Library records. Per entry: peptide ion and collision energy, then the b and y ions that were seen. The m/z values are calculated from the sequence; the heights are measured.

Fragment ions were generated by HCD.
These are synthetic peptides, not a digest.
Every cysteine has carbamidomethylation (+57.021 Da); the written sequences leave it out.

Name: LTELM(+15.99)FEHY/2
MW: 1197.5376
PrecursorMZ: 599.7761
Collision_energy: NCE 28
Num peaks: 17
182.08 40 y1
215.14 529 b2
319.14 290 y2
344.18 160 b3
371.65 50 y5^2
428.19 70 y6^2
448.18 110 y3
457.27 50 b4
492.71 40 y7^2
509.24 30 b8^2
543.23 210 y8^2
595.25 360 y4
604.30 20 b5
742.29 500 y5
855.37 609 y6
984.41 999 y7
1085.46 529 y8

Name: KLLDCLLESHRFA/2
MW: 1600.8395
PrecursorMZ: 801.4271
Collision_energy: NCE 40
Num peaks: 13
242.19 322 b2
355.27 226 b3
393.22 354 y3
470.30 161 b4
530.28 258 y4
617.32 999 y5
746.36 548 y6
859.44 741 y7
972.53 419 y8
1132.56 838 y9
1247.58 548 y10
1360.67 419 y11
1473.75 97 y12

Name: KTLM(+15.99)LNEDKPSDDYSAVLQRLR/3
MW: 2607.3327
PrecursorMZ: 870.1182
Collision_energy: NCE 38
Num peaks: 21
175.12 905 y1
230.15 140 b2
288.20 234 y2
343.23 125 b3
428.28 109 y7^2
444.30 47 y3
553.33 780 y9^2
572.36 62 y4
610.84 453 y10^2
685.45 109 y5
711.87 62 y12^2
760.40 749 y13^2
824.44 999 y14^2
855.55 47 y7
881.96 172 y15^2
942.58 78 y8
946.48 94 y16^2
1003.50 156 y17^2
1060.04 78 y18^2
1105.65 219 y9
1220.67 94 y10

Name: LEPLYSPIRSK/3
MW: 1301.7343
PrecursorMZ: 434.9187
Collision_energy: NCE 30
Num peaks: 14
147.11 80 y1
243.13 390 b2
300.70 150 y5^2
340.19 10 b3
344.21 100 y6^2
390.25 60 y3
425.74 140 y7^2
482.28 130 y8^2
503.33 50 y4
530.81 450 y9^2
600.38 500 y5
687.41 559 y6
850.48 999 y7
963.56 250 y8

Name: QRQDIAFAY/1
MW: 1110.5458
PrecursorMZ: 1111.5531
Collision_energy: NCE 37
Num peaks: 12
182.08 20 y1
253.12 20 y2
285.17 290 b2
400.19 20 y3
413.23 90 b3
528.25 999 b4
584.31 20 y5
641.34 90 b5
712.37 70 b6
859.44 90 b7
930.48 140 b8
983.49 30 y8

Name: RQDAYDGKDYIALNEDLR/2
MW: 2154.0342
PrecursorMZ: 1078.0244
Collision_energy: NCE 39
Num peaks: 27
175.12 310 y1
285.17 70 b2
288.20 999 y2
400.19 380 b3
403.23 90 y3
471.23 50 b4
525.24 90 b9^2
532.27 20 y4
606.77 30 b10^2
634.29 80 b5
646.32 30 y5
749.32 500 b6
759.40 40 y6
806.34 50 b7
830.44 70 y7
934.44 40 b8
943.52 40 y8
1049.46 190 b9
1106.58 240 y9
1212.53 20 b10
1221.61 50 y10
1325.61 10 b11
1406.73 170 y12
1521.75 20 y13
1684.82 10 y14
1755.85 20 y15
1867.85 30 b16

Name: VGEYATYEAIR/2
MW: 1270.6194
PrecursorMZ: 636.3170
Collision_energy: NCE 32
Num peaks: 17
157.10 450 b2
175.12 180 y1
286.14 549 b3
288.20 60 y2
326.18 10 y5^2
359.24 200 y3
376.70 10 y6^2
449.20 60 b4
488.28 240 y4
520.24 20 b5
651.35 460 y5
752.39 949 y6
823.43 999 y7
986.49 579 y8
1097.52 20 b10
1115.54 100 y9
1172.56 380 y10

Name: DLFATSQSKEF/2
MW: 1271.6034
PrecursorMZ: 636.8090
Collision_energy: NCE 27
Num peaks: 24
166.09 519 y1
229.12 999 b2
295.13 70 y2
376.19 809 b3
413.70 50 y7^2
423.22 170 y3
447.22 300 b4
449.22 10 y8^2
489.75 20 b9^2
510.26 270 y4
522.75 280 y9^2
548.27 140 b5
554.27 30 b10^2
579.30 10 y10^2
635.30 30 b6
638.31 130 y5
725.35 410 y6
763.36 30 b7
826.39 689 y7
850.39 60 b8
897.43 709 y8
978.49 30 b9
1044.50 390 y9
1107.53 240 b10

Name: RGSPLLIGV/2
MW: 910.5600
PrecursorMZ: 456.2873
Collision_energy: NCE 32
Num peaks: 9
118.09 110 y1
175.11 280 y2
288.19 60 y3
301.16 20 b3
312.70 10 b6^2
511.30 380 b5
624.38 999 b6
737.47 250 b7
794.49 120 b8

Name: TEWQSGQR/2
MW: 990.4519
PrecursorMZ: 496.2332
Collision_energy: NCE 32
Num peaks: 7
231.10 310 b2
360.20 20 y3
381.19 20 y6^2
447.23 70 y4
575.29 80 y5
761.37 999 y6
890.41 60 y7